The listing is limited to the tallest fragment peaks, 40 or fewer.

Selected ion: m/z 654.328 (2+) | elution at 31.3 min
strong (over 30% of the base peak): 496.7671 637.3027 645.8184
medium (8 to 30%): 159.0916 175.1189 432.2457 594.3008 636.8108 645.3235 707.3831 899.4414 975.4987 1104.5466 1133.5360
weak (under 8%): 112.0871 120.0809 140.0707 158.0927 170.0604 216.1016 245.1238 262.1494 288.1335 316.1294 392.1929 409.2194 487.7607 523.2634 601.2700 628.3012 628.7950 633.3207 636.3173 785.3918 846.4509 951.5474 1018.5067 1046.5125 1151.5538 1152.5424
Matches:
1. WEERLANFSR (99%)
PTMs: none
Calculated monoisotopic mass: 1306.6418 Da
Backbone bonds with an ion: 8 of 9
Observed mass: 1306.641 Da
Order taken from the database: W1-E2
Fragment assignments: imm. R-NH3 (112.0871), imm. F (120.0809), y1-NH3 (158.0927), imm. W (159.0916), y1 (175.1189), y2-NH3 (245.1238), y2 (262.1494), a2 (288.1335), b2 (316.1294), y3-NH3 (392.1929), y3 (409.2194), y7++ (432.2457), y8-H2O++ (487.7607), y8++ (496.7671), y4 (523.2634), y5 (594.3008), b4 (601.2700), p-H2O++ (645.3235), p-NH3++ (645.8184), y6 (707.3831), b6 (785.3918), y7-NH3 (846.4509), b7 (899.4414), y8-NH3 (975.4987), a8 (1018.5067), b8 (1046.5125), y9-NH3 (1104.5466), b9 (1133.5360)

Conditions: Recorded for this sample: run type: standard. Fragmentation | HCD. The peptides are synthetic standards.